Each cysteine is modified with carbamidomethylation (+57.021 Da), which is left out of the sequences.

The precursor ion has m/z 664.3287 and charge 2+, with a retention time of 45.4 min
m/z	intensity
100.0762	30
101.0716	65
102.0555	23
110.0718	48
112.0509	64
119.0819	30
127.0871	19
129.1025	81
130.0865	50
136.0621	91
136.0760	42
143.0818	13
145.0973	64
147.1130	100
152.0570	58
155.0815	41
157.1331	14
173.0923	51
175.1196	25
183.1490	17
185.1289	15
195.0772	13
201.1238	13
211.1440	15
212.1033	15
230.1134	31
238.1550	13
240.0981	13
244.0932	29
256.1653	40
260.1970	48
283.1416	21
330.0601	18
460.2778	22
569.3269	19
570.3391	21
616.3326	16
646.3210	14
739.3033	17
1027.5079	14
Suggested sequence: ATQDDAH[Oxidation]LAELK [speculative, 30%]
Observed mass: 1326.643 Da
What each peak is: 101.0716 (Imm-Q), 102.0555 (Imm-E), 110.0718 (Imm-H), 129.1025 (y1-18), 130.0865 (y1-17), 145.0973 (a2), 147.1130 (y1), 155.0815 (b2-18), 173.0923 (b2), 260.1970 (y2), 283.1416 (b3-18), 460.2778 (y4), 1027.5079 (y9)

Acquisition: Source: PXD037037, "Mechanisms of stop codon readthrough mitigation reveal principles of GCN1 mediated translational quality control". The study covers Caenorhabditis elegans and Homo sapiens. The enzyme used for digestion was trypsin. The spectra come from Q Exactive HF, and fragmentation was by HCD.